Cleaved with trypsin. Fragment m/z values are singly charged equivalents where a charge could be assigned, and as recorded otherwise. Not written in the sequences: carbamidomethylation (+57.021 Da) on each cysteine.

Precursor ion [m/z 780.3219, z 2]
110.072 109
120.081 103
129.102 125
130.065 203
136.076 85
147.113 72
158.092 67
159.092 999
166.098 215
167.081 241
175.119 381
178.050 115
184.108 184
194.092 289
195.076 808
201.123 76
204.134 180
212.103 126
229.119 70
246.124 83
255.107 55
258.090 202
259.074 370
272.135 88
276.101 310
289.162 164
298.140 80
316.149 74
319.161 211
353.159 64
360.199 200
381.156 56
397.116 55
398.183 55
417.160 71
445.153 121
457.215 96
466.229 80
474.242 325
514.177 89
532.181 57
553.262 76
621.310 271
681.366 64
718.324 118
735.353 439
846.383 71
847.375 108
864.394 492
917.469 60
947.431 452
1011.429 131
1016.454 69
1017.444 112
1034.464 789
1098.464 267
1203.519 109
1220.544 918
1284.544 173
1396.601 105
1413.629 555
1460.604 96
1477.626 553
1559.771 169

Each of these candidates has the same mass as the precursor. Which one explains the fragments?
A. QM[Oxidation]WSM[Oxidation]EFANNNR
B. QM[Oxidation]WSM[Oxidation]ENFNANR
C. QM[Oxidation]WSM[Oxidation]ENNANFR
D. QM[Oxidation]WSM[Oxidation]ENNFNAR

B (QM[Oxidation]WSM[Oxidation]ENFNANR). b and y ions matched to peaks: 8 for A, 11 for B, 8 for C and 9 for D.

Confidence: 99%
Assignments: imm. F 120.081 | y1-NH3+ 158.092 | imm. W 159.092 | y1+ 175.119 | b2-CH4SO+ 212.103 | b2-H2O+ 258.090 | b2-NH3+ 259.074 | y2-NH3+ 272.135 | b2+ 276.101 | y2+ 289.162 | y3+ 360.199 | b3-CH4SO+ 398.183 | b3-NH3+ 445.153 | y4-NH3+ 457.215 | y4+ 474.242 | b4-NH3+ 532.181 | y5+ 621.310 | y6-NH3+ 718.324 | y6+ 735.353 | y7-H2O+ 846.383 | y7-NH3+ 847.375 | y7+ 864.394 | y8-CH4SO+ 947.431 | y8+ 1011.429 | y9-CH4SO+ 1034.464 | y9+ 1098.464 | y10-CH4SO+ 1220.544 | y10+ 1284.544